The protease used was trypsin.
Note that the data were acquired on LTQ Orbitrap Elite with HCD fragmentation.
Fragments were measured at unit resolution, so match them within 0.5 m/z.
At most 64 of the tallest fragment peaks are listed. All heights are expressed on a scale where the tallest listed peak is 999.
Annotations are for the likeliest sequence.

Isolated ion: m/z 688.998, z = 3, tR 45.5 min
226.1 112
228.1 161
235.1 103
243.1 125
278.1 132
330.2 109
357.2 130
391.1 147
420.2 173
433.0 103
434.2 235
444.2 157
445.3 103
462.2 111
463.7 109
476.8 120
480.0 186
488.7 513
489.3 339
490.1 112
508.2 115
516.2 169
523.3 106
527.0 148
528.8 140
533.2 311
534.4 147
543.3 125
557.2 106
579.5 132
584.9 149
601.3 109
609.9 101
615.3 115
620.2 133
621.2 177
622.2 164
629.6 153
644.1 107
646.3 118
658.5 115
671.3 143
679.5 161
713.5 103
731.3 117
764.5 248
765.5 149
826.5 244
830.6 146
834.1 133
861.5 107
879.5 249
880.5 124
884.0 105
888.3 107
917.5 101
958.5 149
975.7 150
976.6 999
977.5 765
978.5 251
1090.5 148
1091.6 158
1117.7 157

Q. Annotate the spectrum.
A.
y4	434.2
y7 +GSW	764.5
y8 +D	879.5
y9 +P	976.6
y10 +N	1090.5
y11 2+ +Q	609.9
b4	420.2
b5 +L	533.2
b6 +L	646.3
b9 +SNQ	975.7
a3	278.1
b9 2+ or y9 2+	488.7
b5 isotope	534.4
y7 isotope	765.5
y9 isotope	977.5

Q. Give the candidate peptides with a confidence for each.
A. AAYNLLSNQNPDGSWGMVK - 99%

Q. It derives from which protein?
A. Kelch repeat-containing protein (Ccel_1097, B8HZV6, Ruminiclostridium cellulolyticum), residues 159 to 177.

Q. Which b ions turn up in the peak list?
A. b4, b5, b6 and b9.

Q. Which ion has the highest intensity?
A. m/z 976.6 = y9; the last 9 residues (PDGSWGMVK), charge 1+.

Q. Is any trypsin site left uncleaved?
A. None.